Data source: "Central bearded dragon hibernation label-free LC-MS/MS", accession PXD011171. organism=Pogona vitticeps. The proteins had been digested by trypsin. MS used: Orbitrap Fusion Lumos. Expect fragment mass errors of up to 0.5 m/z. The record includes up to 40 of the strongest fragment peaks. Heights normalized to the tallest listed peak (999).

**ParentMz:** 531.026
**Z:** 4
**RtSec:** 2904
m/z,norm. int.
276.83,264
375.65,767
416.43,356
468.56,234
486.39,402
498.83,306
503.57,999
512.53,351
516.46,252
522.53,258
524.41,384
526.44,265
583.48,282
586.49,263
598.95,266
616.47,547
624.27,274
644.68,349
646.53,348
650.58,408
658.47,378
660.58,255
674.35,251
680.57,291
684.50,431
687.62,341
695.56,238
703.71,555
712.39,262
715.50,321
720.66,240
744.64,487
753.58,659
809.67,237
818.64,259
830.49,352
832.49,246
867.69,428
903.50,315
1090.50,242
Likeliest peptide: ATSKVEVDMEKAESLQVTR
Estimated confidence: secure, 99%
Formula: C88H153N25O33S
Calculated mass: 2120.0783 Da
Bond coverage: 9 of 18
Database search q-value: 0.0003
From protein: Vesicle-fusing ATPase (NSF, A0A6J0U1B5)
Position in protein: 459-477
Species: Pogona vitticeps
Order taken from the database: S3-K4, V5-V7, M9-E10, E13-L15, Q16-R19
Assignments:
503.57  y4
832.49  y7 +ESL
903.50  y8 +A
516.46  y9++ +K
646.53  y11++ +ME
867.69  y15++
650.58  y17+++ +SK
684.50  y18+++ +T
715.50  b7
830.49  b8 +D
1090.50  b10 +ME
616.47  y5 or b6
703.71  y6 or y12++
744.64  b14-H2O++ or y13-H2O++
753.58  y13++ or b14++